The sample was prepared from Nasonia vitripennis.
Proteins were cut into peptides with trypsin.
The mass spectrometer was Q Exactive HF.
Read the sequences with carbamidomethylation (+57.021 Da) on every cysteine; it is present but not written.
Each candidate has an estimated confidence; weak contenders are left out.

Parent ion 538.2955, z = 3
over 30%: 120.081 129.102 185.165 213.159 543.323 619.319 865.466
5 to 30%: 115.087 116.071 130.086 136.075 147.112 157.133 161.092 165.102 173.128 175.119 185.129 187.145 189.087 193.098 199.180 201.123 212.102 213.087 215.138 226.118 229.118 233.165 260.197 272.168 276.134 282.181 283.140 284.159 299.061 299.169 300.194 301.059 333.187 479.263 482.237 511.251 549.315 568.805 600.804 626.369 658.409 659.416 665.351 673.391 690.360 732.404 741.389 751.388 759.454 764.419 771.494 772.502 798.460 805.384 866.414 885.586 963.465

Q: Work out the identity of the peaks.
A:
m/z 175.119: y1+
m/z 185.165: a2+
m/z 213.159: b2+
m/z 272.168: y5++
m/z 282.181: b3-H2O+
m/z 283.140: internal-PNA
m/z 299.169: internal-NAL
m/z 300.194: b3+
m/z 333.187: y3+
m/z 511.251: internal-PNALD
m/z 543.323: y5+
m/z 568.805: y11-CH4SO++
m/z 600.804: y11++
m/z 690.360: y6+
m/z 741.389: y14-H2O++
m/z 805.384: y7+

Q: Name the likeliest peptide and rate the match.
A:
1. LVSLPNALDM(ox)PLTGR | confident

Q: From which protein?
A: Trifunctional enzyme subunit alpha, mitochondrial (A0A7M7GF85), residues 192 to 206.